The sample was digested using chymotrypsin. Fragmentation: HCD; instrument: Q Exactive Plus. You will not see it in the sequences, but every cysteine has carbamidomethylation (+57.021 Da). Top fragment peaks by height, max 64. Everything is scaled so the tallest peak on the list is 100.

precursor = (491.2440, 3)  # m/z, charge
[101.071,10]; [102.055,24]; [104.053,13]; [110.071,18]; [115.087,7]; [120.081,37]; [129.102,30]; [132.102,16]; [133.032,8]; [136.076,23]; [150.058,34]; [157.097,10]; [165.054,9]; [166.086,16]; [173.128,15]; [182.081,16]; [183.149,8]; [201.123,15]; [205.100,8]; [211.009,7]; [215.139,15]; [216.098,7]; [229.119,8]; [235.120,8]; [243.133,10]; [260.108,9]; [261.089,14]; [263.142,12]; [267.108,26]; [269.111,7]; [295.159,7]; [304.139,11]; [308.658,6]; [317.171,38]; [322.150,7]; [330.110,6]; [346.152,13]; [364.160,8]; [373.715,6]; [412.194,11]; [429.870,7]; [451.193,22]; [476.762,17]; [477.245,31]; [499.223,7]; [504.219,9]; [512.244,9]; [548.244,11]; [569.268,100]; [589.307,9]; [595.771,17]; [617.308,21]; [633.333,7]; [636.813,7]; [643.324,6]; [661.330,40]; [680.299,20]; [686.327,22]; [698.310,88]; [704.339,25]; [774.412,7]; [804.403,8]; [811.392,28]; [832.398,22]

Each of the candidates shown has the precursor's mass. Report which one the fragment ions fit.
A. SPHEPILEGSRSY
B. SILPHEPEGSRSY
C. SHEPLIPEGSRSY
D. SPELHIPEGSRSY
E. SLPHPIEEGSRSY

Choice A, SPHEPILEGSRSY. How many b and y ions match? 11 for A, 7 for B, 7 for C, 6 for D and 7 for E.

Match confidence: near certain
Assigned peaks:
  182.08 y1
  269.11 y2
  512.24 y4
  569.27 y5
  698.31 y6
  811.39 y7
  322.15 b3
  451.19 b4
  548.24 b5
  661.33 b6
  774.41 b7
  680.30 y6-H2O
  304.14 b3-H2O
  643.32 b6-H2O
  636.81 b12-H2O^2
  157.10 a2
  633.33 a6
  346.15 int(PHE-H2O)
  364.16 int(PHE)
  477.25 int(HEPI)
  102.06 Imm-E
  110.07 Imm-H
  136.08 Imm-Y